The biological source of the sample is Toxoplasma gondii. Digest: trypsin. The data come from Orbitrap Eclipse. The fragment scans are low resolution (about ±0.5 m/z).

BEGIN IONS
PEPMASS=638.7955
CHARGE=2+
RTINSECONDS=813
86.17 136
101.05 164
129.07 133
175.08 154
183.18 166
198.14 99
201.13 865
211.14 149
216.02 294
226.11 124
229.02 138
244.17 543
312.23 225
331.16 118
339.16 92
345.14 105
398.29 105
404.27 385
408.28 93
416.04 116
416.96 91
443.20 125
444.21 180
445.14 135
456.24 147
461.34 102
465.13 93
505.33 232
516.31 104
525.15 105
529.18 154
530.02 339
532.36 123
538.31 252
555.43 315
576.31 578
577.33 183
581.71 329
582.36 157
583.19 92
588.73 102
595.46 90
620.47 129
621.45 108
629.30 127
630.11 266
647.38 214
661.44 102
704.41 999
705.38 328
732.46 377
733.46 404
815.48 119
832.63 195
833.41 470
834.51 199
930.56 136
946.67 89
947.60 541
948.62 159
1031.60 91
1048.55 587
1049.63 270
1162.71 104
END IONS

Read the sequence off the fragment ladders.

A neutral mass of 1275.576 Da follows from the precursor at m/z 638.7955 with charge 2+.

From a start of water plus a proton (19.018), the y ions read from the C-terminal end:
y2 244.17: +225.15 = tentatively K/Q + P, order unknown
y3 404.27: +160.10 = C(+57.02)
y4 505.33: +101.06 = T
y5 576.31: +70.98 = A
y6 647.38: +71.07 = A
y7 704.41: +57.03 = G
y8 833.41: +129.00 = E
y9 947.60: +114.19 = N
y10 1048.55: +100.95 = T
End of the y ladder to MH+: 228.03 = tentatively D + L/I, or E + V, or M + P, or N + N, order unknown

Result: [228.03 Da]TNEGAATC[+57.0215][225.15 Da], incomplete where a mass is shown.

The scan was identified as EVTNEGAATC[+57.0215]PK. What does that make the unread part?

Gap 228.03 -> EV (228.111)
Gap 225.15 -> PK (225.148)
Peptide mass: 1275.577 Da (calculated).

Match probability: 99%
Peak annotations:
m/z 704.41: y7
m/z 201.13: a2
m/z 1048.55: y10
m/z 576.31: y5
m/z 244.17: y2
m/z 947.60: y9
m/z 833.41: y8
m/z 404.27: y3
m/z 705.38: y7+i
m/z 1049.63: y10+i
m/z 630.11: p-H2O^2
m/z 505.33: y4
m/z 312.23: b3-H2O
m/z 647.38: y6
m/z 834.51: y8+i
m/z 577.33: y5+i
m/z 444.21: b4
m/z 948.62: y9+i
m/z 211.14: b2-H2O
m/z 129.07: y1-H2O
m/z 226.11: y2-H2O